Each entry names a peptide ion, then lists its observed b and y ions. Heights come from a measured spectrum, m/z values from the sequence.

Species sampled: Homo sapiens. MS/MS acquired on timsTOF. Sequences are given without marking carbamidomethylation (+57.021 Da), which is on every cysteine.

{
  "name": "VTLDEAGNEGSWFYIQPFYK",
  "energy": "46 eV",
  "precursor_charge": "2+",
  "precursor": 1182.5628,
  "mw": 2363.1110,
  "moz": [310.176, 429.234, 457.245, 554.297, 558.277, 629.314, 682.356, 686.336, 795.440, 800.378, 929.421, 958.503, 986.443, 1073.475, 1105.572, 1259.554, 1291.651, 1378.683, 1406.622, 1435.704, 1564.747],
  "intensity": [33.2, 32.8, 28.6, 100.0, 43.6, 29.3, 62.9, 16.6, 30.5, 8.9, 48.7, 15.4, 11.2, 22.4, 26.6, 21.6, 16.2, 13.9, 15.1, 19.7, 24.3],
  "ion": ["y(2)+", "b(4)+", "y(3)+", "y(4)+", "b(5)+", "b(6)+", "y(5)+", "b(7)+", "y(6)+", "b(8)+", "b(9)+", "y(7)+", "b(10)+", "b(11)+", "y(8)+", "b(12)+", "y(9)+", "y(10)+", "b(13)+", "y(11)+", "y(12)+"]
}

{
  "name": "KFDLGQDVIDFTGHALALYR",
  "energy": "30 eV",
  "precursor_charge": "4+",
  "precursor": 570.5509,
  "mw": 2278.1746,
  "moz": [391.198, 402.698, 422.245, 450.756, 451.266, 501.280, 504.282, 522.303, 561.303, 574.814, 632.328, 635.388, 688.870, 689.362, 690.346, 706.425, 738.404, 787.386, 795.917, 804.389, 843.484, 900.505, 903.457, 1001.553, 1148.621, 1263.648],
  "intensity": [8.5, 16.6, 21.4, 16.1, 20.0, 20.5, 7.8, 23.4, 16.6, 38.3, 100.0, 7.4, 25.0, 21.4, 14.6, 18.3, 17.2, 8.2, 11.6, 45.9, 9.6, 10.5, 25.6, 5.9, 15.2, 5.4],
  "ion": ["b(3)+", "b(7)++", "y(7)++", "y(8)++", "y(3)+", "y(9)++", "b(4)+", "y(4)+", "b(5)+", "y(10)++", "y(11)++", "y(5)+", "y(12)++", "b(6)+", "b(12)++", "y(6)+", "y(13)++", "b(14)++", "y(14)++", "b(7)+", "y(7)+", "y(8)+", "b(8)+", "y(9)+", "y(10)+", "y(11)+"]
}

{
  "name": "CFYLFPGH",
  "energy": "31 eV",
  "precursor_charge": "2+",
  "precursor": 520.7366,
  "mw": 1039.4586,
  "moz": [213.098, 308.106, 310.151, 457.219, 471.170, 570.303, 584.254, 733.367, 880.435],
  "intensity": [24.7, 20.9, 100.0, 10.8, 44.6, 33.5, 7.2, 46.4, 24.5],
  "ion": ["y(2)+", "b(2)+", "y(3)+", "y(4)+", "b(3)+", "y(5)+", "b(4)+", "y(6)+", "y(7)+"]
}

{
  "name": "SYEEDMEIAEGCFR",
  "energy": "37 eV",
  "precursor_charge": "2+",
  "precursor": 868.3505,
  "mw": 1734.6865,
  "moz": [251.103, 322.187, 380.145, 482.218, 509.188, 539.240, 624.215, 668.282, 739.319, 755.255, 852.403, 884.298, 981.446, 997.382, 1068.419, 1112.486, 1197.462, 1227.513, 1356.556, 1485.599],
  "intensity": [46.9, 42.8, 24.1, 47.8, 28.6, 90.2, 41.5, 42.0, 100.0, 29.5, 60.7, 34.4, 38.4, 42.8, 22.3, 50.4, 19.2, 48.7, 42.0, 29.0],
  "ion": ["b(2)+", "y(2)+", "b(3)+", "y(3)+", "b(4)+", "y(4)+", "b(5)+", "y(5)+", "y(6)+", "b(6)+", "y(7)+", "b(7)+", "y(8)+", "b(8)+", "b(9)+", "y(9)+", "b(10)+", "y(10)+", "y(11)+", "y(12)+"]
}

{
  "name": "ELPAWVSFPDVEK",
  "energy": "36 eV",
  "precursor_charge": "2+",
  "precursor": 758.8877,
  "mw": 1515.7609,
  "moz": [243.134, 276.155, 340.187, 375.224, 411.224, 490.251, 587.304, 597.303, 696.372, 734.372, 783.404, 821.404, 920.472, 930.472, 1106.552, 1142.552, 1177.589, 1241.620, 1274.642, 1370.663, 1387.726],
  "intensity": [12.3, 2.2, 3.2, 5.5, 22.0, 3.3, 29.1, 17.4, 7.3, 23.5, 7.2, 100.0, 45.8, 4.2, 31.4, 2.0, 4.3, 2.5, 15.4, 3.1, 2.0],
  "ion": ["b(2)+", "y(2)+", "b(3)+", "y(3)+", "b(4)+", "y(4)+", "y(5)+", "b(5)+", "b(6)+", "y(6)+", "b(7)+", "y(7)+", "y(8)+", "b(8)+", "y(9)+", "b(10)+", "y(10)+", "b(11)+", "y(11)+", "b(12)+", "y(12)+"]
}

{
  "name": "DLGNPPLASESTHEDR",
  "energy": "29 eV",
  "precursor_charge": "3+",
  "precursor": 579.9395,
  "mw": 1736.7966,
  "moz": [229.118, 286.140, 400.183, 419.188, 497.235, 516.223, 556.247, 621.291, 657.295, 669.818, 726.839, 744.327, 755.350, 873.370, 960.402, 1031.439, 1144.523, 1241.576],
  "intensity": [26.4, 13.7, 12.9, 14.3, 28.9, 26.1, 38.2, 37.4, 15.4, 100.0, 47.8, 25.6, 34.4, 9.1, 12.6, 17.9, 12.9, 13.7],
  "ion": ["b(2)+", "b(3)+", "b(4)+", "y(3)+", "b(5)+", "y(9)++", "y(4)+", "y(11)++", "y(5)+", "y(12)++", "y(13)++", "y(6)+", "y(14)++", "y(7)+", "y(8)+", "y(9)+", "y(10)+", "y(11)+"]
}

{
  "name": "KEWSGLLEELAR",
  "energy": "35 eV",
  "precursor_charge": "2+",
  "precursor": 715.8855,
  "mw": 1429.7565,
  "moz": [258.145, 359.240, 444.224, 488.283, 531.256, 588.278, 617.325, 701.362, 730.409, 814.446, 843.493, 900.515, 943.488, 987.547, 1173.626, 1185.615, 1302.669],
  "intensity": [32.7, 21.8, 100.0, 33.6, 81.2, 21.0, 40.2, 14.4, 23.6, 19.2, 34.5, 17.0, 20.1, 21.4, 37.1, 27.5, 32.3],
  "ion": ["b(2)+", "y(3)+", "b(3)+", "y(4)+", "b(4)+", "b(5)+", "y(5)+", "b(6)+", "y(6)+", "b(7)+", "y(7)+", "y(8)+", "b(8)+", "y(9)+", "y(10)+", "b(10)+", "y(11)+"]
}

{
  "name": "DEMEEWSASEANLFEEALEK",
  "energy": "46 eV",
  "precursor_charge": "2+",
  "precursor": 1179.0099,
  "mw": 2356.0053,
  "moz": [389.239, 460.277, 505.160, 589.319, 634.202, 718.362, 820.282, 865.430, 907.314, 978.351, 978.514, 1065.383, 1092.557, 1163.594, 1265.463, 1292.637, 1379.669, 1450.706, 1492.590, 1537.738],
  "intensity": [59.1, 100.0, 66.9, 58.3, 60.0, 50.4, 38.3, 38.3, 62.6, 46.9, 55.7, 65.2, 38.3, 90.4, 46.9, 30.4, 46.9, 38.3, 32.2, 25.2],
  "ion": ["y(3)+", "y(4)+", "b(4)+", "y(5)+", "b(5)+", "y(6)+", "b(6)+", "y(7)+", "b(7)+", "b(8)+", "y(8)+", "b(9)+", "y(9)+", "y(10)+", "b(11)+", "y(11)+", "y(12)+", "y(13)+", "b(13)+", "y(14)+"]
}

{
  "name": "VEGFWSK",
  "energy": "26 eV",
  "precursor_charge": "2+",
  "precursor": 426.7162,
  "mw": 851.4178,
  "moz": [229.118, 234.145, 420.224, 567.293, 624.314, 753.357],
  "intensity": [18.8, 35.7, 7.8, 16.1, 100.0, 22.6],
  "ion": ["b(2)+", "y(2)+", "y(3)+", "y(4)+", "y(5)+", "y(6)+"]
}

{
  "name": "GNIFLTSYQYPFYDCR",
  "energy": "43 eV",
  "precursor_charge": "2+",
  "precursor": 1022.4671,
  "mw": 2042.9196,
  "moz": [285.156, 335.150, 432.224, 450.177, 545.308, 613.240, 646.356, 733.388, 760.308, 857.361, 896.451, 1020.424, 1024.510, 1148.483, 1187.573, 1311.546, 1398.578, 1431.694, 1499.626, 1594.758, 1612.710],
  "intensity": [29.1, 20.9, 55.5, 49.1, 39.1, 37.7, 38.2, 15.0, 49.5, 100.0, 25.9, 20.0, 50.0, 53.2, 20.5, 22.3, 24.1, 17.7, 20.9, 18.2, 22.7],
  "ion": ["b(3)+", "y(2)+", "b(4)+", "y(3)+", "b(5)+", "y(4)+", "b(6)+", "b(7)+", "y(5)+", "y(6)+", "b(8)+", "y(7)+", "b(9)+", "y(8)+", "b(10)+", "y(9)+", "y(10)+", "b(12)+", "y(11)+", "b(13)+", "y(12)+"]
}

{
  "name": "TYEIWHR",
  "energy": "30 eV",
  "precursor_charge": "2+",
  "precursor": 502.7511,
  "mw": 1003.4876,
  "moz": [265.118, 312.178, 394.161, 498.257, 507.245, 611.341, 740.384, 830.383, 903.447],
  "intensity": [15.5, 21.4, 10.7, 100.0, 19.1, 65.1, 19.6, 17.9, 16.1],
  "ion": ["b(2)+", "y(2)+", "b(3)+", "y(3)+", "b(4)+", "y(4)+", "y(5)+", "b(6)+", "y(6)+"]
}